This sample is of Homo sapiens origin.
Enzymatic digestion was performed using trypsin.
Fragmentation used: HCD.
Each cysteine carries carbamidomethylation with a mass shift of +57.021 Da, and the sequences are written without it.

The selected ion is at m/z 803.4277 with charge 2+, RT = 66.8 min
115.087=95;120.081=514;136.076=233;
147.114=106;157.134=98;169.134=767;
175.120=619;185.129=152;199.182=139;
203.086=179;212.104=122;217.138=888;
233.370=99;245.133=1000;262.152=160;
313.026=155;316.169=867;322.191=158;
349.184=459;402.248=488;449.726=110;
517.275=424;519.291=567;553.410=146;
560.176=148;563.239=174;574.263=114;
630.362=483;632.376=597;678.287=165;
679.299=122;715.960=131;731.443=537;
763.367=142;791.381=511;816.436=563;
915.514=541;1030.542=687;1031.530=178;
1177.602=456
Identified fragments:
  120.081 immonium F
  157.134 AL-CO internal
  175.120 y1
  185.129 AL internal
  203.086 MA internal
  217.138 a2
  245.133 b2
  316.169 b3
  402.248 y3
  517.275 y4
  630.362 y5
  816.436 y6
  915.514 y7
  1030.542 y8
  1177.602 y9
Top candidate: IMALFDVWIDVQR (high, 99%)
Modifications: none; Elemental formula: C75H116N18O19S; Theoretical neutral mass: 1604.8385 Da; Error: +1.5 ppm; Source protein: Cytoplasmic dynein 1 heavy chain 1 (DYNC1H1, Q14204); Protein's organism: Homo sapiens